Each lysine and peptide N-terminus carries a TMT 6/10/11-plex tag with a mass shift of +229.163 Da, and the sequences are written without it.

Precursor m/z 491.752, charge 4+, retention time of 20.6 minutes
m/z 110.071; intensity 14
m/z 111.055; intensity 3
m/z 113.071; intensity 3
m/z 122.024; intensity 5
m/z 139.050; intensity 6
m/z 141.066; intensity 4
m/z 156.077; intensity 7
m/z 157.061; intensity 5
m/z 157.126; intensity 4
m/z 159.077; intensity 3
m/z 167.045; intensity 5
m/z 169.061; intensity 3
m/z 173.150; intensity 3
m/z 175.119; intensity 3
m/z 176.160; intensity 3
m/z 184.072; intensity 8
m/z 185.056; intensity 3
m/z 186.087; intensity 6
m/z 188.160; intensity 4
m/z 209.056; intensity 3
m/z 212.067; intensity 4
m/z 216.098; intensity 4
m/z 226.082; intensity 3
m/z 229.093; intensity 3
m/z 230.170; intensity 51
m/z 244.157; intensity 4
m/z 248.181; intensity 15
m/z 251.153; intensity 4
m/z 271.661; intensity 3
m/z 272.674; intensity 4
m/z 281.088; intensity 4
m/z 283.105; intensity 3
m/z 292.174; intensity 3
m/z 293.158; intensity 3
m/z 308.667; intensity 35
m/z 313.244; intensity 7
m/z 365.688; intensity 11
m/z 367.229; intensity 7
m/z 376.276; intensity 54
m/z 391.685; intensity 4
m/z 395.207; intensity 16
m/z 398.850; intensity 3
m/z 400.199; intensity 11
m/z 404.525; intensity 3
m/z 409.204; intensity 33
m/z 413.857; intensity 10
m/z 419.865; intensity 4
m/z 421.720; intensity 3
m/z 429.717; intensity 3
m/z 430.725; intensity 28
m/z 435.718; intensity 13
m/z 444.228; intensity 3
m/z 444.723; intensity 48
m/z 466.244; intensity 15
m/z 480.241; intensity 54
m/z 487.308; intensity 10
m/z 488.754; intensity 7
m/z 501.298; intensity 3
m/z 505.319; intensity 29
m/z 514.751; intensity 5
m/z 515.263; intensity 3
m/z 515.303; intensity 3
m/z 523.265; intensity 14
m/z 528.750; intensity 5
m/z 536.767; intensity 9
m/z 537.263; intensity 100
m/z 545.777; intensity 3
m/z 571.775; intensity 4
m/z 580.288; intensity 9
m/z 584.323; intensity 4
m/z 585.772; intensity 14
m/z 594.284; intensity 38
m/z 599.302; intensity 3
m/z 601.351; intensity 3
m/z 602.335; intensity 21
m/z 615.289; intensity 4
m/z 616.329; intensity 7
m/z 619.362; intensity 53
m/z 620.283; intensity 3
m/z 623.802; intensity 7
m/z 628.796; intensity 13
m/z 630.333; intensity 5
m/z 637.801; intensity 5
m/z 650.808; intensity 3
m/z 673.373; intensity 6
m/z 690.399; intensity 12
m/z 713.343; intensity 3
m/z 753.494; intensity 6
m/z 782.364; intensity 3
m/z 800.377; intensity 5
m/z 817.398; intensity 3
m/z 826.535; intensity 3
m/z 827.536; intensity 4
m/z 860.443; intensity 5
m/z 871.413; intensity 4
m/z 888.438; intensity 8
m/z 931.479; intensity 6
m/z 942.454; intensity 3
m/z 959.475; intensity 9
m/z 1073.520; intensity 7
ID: RDDNSAANNSANEK
Est. probability: 0.99
PTMs: only the fixed ones
Intensity explained: 68%
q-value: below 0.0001
From protein: Eukaryotic translation initiation factor 4 gamma 2 (EIF4G2, P78344)
Protein's organism: Homo sapiens
Order taken from the database: R1-D2
Labelled peaks: internal SA-18 = 141.066, internal SA = 159.077, internal AN = 186.087, internal NN = 229.093, cleaved tag = 230.170, y2-18(2+) = 244.157, b2(2+) = 251.153, b3(2+) = 308.667, b4(2+) = 365.688, y1 = 376.276, b5-18(2+) = 400.199, b5(2+) = 409.204, b6-18(2+) = 435.718, b6(2+) = 444.723, b7(2+) = 480.241, y2-18 = 487.308, b2 = 501.298, y2 = 505.319, b8-17(2+) = 528.750, b8(2+) = 537.263, b9-17(2+) = 585.772, b9(2+) = 594.284, b3-17 = 599.302, y3-18 = 601.351, y3-17 = 602.335, b3 = 616.329, y3 = 619.362, b10-18(2+) = 628.796, b10(2+) = 637.801, y4-17 = 673.373, y4 = 690.399, b4-17 = 713.343, b5-17 = 800.377, b5 = 817.398, a6 = 860.443, b6-17 = 871.413, b6 = 888.438, a7 = 931.479, b7-17 = 942.454, b7 = 959.475, b8 = 1073.520

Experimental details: Taxonomy: Homo sapiens. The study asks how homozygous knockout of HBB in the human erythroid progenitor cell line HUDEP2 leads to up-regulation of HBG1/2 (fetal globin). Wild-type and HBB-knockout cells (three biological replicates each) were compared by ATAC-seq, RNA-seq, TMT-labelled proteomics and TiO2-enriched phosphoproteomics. Sample conditions: strain: HUDEP2; material: cells; mixed conditions: wild type and HBB knockout. The digestion used trypsin. MS/MS on LTQ Orbitrap, fragmentation by HCD.